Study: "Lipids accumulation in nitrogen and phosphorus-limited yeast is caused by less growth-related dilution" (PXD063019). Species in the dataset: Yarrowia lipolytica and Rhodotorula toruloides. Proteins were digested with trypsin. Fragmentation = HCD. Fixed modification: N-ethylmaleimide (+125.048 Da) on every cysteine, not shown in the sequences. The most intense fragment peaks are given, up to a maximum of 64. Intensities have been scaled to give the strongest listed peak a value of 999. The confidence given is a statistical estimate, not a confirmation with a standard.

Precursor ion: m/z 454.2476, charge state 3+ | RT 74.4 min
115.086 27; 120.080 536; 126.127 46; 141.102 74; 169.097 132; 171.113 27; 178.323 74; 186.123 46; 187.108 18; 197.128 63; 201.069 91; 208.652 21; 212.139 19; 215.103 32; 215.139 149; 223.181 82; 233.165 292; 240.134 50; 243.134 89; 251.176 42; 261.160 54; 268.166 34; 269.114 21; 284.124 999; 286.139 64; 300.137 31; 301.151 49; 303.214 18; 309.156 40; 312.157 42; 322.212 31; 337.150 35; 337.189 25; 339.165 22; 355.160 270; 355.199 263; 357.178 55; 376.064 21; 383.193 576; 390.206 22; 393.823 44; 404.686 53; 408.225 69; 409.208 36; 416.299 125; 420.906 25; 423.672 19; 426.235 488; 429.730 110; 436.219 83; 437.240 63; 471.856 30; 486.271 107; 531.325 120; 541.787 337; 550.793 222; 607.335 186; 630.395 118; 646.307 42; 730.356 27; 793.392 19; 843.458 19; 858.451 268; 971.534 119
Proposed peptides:
* FLELCVDLRK (confidence 99%)
Error: -0.8 ppm | Share of listed intensity explained: 36% | Backbone bonds with an ion: 8 of 9 | Source protein: Eukaryotic translation initiation factor 3 subunit A (TIF32, A0A511K8Y7) | Protein's organism: Rhodotorula toruloides | Precursor neutral mass: 1359.721 Da
Peaks accounted for: 120.080: imm F; 208.652: y(3)++; 233.165: a(2)+; 261.160: b(2)+; 303.214: y(2)+; 390.206: b(3)+; 416.299: y(3)+; 429.730: y(6)++; 486.271: y(7)++; 531.325: y(4)+; 541.787: y(8)-H2O++; 550.793: y(8)++; 607.335: y(9)++; 630.395: y(5)+; 858.451: y(6)+; 971.534: y(7)+